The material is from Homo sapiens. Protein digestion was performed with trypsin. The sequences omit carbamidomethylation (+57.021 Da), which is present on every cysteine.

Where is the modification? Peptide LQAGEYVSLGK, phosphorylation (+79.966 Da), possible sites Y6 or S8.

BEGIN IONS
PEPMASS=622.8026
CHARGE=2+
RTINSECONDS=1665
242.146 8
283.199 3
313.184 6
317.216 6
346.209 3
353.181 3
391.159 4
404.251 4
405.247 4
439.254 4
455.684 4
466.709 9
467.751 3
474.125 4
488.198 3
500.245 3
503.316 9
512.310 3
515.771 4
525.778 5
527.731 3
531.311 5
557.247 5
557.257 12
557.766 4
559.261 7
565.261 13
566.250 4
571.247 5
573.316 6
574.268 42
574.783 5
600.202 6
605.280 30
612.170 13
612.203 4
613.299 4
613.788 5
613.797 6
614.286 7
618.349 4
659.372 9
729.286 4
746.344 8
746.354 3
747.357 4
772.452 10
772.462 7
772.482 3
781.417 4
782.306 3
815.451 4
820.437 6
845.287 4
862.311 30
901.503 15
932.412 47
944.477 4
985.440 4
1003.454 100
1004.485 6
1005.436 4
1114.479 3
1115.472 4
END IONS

site: Y6 | peptide: LQAGEY[+79.9663]VSLGK. Putting the modification on Y6 matches y4 at 404.251 and y5 at 503.316; putting it on S8 does not.

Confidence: high, 99%
Identified fragments: 242.146 (b2) | 313.184 (b3) | 317.216 (y3) | 353.181 (b4-NH3) | 404.251 (y4) | 466.709 (y8(2+)) | 503.316 (y5) | 557.257 (y10-H2O(2+)) | 566.250 (y10(2+)) | 613.797 (p-H2O(2+)) | 614.286 (p-NH3(2+)) | 746.344 (y6) | 932.412 (y8) | 985.440 (y9-H2O) | 1003.454 (y9) | 1114.479 (y10-NH3) | 1115.472 (y10-NH3 M+1)